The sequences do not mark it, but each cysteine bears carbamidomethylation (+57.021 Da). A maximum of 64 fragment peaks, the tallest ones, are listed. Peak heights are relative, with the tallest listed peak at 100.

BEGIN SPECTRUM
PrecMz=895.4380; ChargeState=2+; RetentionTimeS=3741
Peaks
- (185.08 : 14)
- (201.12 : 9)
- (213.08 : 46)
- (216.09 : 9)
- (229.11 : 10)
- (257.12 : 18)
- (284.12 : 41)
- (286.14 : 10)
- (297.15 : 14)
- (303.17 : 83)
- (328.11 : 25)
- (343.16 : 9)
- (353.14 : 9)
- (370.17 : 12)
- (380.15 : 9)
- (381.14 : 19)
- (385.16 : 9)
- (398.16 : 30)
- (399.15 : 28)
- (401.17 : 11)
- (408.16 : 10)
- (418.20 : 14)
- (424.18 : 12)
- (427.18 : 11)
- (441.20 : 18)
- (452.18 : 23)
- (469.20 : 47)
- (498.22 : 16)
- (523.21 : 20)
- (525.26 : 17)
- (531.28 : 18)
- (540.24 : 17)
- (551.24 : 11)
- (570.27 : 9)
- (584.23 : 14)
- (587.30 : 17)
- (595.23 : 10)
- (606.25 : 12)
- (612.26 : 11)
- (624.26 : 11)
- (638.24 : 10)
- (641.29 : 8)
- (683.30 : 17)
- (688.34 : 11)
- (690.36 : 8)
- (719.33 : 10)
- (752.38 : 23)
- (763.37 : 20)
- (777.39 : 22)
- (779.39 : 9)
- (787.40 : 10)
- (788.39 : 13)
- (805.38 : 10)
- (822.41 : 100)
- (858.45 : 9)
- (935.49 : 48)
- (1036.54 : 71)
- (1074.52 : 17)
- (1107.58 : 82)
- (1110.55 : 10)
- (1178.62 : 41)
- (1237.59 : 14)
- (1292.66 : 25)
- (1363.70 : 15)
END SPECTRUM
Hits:
1) VDPDANAATIAGYLN[Deamidated]QR - 0.95
PTMs: deamidation on N15; Error: -1.6 ppm; Matched intensity: 56%; Bonds covered: 11 of 16; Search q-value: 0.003; Neutral mass: 1788.861 Da; Order taken from the database: V1-D2, P3-D4, A11-Y13, Q16-R17
Fragment matches:
303.17	y2
328.11	DPD internal
398.16	PDAN internal
399.15	DPDA internal
401.17	y3-NH3
418.20	y3
427.18	b4
469.20	PDANA internal
498.22	b5
531.28	y4
540.24	PDANAA internal
595.23	b6-NH3
612.26	b6
683.30	b7
779.39	y15-H2O^2
788.39	y15^2
805.38	y7-NH3
822.41	y7
935.49	y8
1036.54	y9
1107.58	y10
1178.62	y11
1292.66	y12
1363.70	y13

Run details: The sample was obtained from Pseudomonas phage LUZ19. The digest was prepared with trypsin. Mass spectrometer used: impact II.